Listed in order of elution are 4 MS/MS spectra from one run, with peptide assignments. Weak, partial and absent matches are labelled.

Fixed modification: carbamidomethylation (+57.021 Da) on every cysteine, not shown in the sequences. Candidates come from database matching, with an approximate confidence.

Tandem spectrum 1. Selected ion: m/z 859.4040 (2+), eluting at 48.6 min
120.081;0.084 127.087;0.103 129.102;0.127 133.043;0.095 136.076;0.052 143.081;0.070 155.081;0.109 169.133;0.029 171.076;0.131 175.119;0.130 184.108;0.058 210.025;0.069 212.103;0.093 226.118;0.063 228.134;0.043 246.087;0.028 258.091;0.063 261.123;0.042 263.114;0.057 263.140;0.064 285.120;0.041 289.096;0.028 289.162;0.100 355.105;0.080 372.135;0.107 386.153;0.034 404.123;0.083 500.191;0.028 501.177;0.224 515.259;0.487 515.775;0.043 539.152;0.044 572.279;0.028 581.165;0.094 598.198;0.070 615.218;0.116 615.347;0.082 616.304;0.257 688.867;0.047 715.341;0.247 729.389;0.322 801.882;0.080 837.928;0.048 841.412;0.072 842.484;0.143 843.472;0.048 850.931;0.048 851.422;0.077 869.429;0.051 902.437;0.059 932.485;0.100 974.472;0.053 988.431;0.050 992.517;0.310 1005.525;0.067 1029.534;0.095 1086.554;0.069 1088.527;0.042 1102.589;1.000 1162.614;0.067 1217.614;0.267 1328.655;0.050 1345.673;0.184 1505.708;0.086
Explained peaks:
* 133.043 = Imm-C(cam)
* 136.076 = Imm-Y
* 175.119 = y1
* 184.108 = a2
* 212.103 = b2
* 258.091 = int(PC)
* 261.123 = int(PY)
* 289.096 = int(CQ)
* 289.162 = y2
* 355.105 = b3-NH3
* 372.135 = b3
* 404.123 = int(CQD)
* 500.191 = b4
* 501.177 = int(PCQD)
* 515.259 = y4
* 598.198 = b5-NH3
* 615.218 = b5
* 616.304 = y5
* 729.389 = y6
* 801.882 = y13++
* 1102.589 = y9
* 1217.614 = y10
* 1328.655 = y11-NH3
* 1345.673 = y11
* 1505.708 = y12
Leading candidate: NPCQDPYILTPENR isolated at M+1
Assignment confidence: strong
Modified residues: only the fixed ones | Formula: C73H113N21O25S | Theoretical neutral mass: 1715.7937 Da | Species: Homo sapiens | Residues whose order the peaks leave open: P6-I8, P11-E12

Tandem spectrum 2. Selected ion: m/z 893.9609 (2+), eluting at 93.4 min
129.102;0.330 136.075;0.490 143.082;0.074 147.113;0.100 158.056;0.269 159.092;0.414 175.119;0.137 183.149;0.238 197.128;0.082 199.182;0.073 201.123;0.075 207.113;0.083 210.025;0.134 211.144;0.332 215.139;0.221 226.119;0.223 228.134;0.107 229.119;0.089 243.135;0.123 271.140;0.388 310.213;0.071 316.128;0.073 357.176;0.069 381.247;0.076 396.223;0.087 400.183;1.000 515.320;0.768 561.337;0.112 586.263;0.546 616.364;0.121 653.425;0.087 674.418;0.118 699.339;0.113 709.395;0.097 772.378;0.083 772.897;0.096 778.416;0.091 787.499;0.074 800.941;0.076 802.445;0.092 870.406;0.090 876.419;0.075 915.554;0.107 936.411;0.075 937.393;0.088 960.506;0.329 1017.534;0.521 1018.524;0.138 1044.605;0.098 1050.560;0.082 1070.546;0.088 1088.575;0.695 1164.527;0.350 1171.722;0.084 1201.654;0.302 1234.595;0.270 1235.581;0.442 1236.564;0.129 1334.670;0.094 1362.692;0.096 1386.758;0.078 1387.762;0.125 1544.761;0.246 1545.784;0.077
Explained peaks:
* 129.102 = y1-H2O
* 147.113 = y1
* 158.056 = b1
* 159.092 = Imm-W
* 215.139 = int(LE-CO)
* 243.135 = int(LE)
* 271.140 = b2
* 316.128 = int(EW)
* 357.176 = int(TPSA)
* 400.183 = b3
* 515.320 = y5
* 586.263 = b4
* 616.364 = y6
* 699.339 = b5
* 802.445 = y7
* 960.506 = y9
* 1017.534 = y10
* 1088.575 = y11
* 1201.654 = y12
Leading candidate: [+43.0058]-NLEWIAGGTWTPSALK
Assignment confidence: very strong
Modified residues: carbamylation on the N-terminus | Formula: C82H123N21O24 | Theoretical neutral mass: 1785.9050 Da | Species: Homo sapiens | Residues whose order the peaks leave open: G8-T9, P12-L15

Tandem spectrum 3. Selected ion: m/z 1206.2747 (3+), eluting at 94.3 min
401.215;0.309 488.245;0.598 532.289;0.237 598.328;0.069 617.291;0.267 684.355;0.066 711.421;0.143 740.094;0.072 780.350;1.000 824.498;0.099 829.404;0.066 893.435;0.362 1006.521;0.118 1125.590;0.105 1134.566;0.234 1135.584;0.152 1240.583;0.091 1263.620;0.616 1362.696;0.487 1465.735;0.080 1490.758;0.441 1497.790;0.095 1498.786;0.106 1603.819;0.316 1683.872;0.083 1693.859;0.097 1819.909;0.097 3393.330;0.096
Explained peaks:
* 401.215 = y3
* 488.245 = y4
* 598.328 = b5
* 617.291 = y5
* 684.355 = b13-NH3++
* 711.421 = b6
* 780.350 = y6
* 824.498 = b7
* 893.435 = y7
* 1006.521 = y8
* 1125.590 = b10
* 1134.566 = y9
* 1263.620 = y10
* 1362.696 = y11
* 1490.758 = y12
* 1497.790 = b14
* 1498.786 = b14 isotope
* 1603.819 = y13
* 1683.872 = b16
Leading candidate: KPCVLILDDATSALDANSQLQVEQLLYESPER isolated at M+1
Assignment confidence: weak
Alternative assignments: KPCVLILDDATSALDANSQ[+0.9840]LQVEQLLYESPER, very weak; KPCVLILDDATSALDAN[+0.9840]SQLQVEQLLYESPER, very weak
Species: Homo sapiens

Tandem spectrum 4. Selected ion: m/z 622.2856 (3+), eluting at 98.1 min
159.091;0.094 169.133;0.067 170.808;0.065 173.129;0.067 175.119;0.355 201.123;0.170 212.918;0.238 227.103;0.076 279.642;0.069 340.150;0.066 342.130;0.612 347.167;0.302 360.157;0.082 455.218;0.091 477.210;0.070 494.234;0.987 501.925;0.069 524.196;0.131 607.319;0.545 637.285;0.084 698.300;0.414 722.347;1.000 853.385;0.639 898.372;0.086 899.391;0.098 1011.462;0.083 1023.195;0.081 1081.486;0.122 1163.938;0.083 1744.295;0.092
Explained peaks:
* 175.119 = y1
* 227.103 = int(PE)
* 342.130 = int(PED)
* 347.167 = y3
* 360.157 = int(DLM)
* 477.210 = y4-NH3
* 494.234 = y4
* 524.196 = b5-H2O
* 607.319 = y5
* 637.285 = b6-H2O
* 698.300 = int(PEDIQD)
* 722.347 = y6
* 853.385 = y7
* 898.372 = b8
* 1011.462 = b9
* 1081.486 = y9
Leading candidate: EAPEDIQDLMDIFGDR isolated at M+1
Assignment confidence: strong
Modified residues: none | Formula: C79H122N20O30S | Theoretical neutral mass: 1862.8356 Da | Species: Homo sapiens | Residues whose order the peaks leave open: E1-Q7, G14-D15

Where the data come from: Taxonomy: Homo sapiens. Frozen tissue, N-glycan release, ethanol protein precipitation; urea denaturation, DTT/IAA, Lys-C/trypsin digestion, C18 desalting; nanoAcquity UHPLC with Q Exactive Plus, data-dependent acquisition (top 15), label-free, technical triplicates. Sample conditions: material: lung tissue; clinical group: lung adenocarcinoma tumor; method: nanoLC-MS/MS, Q Exactive Plus, data-dependent, label-free. Enzymatic digestion was performed using trypsin. The experiment used HCD for fragmentation.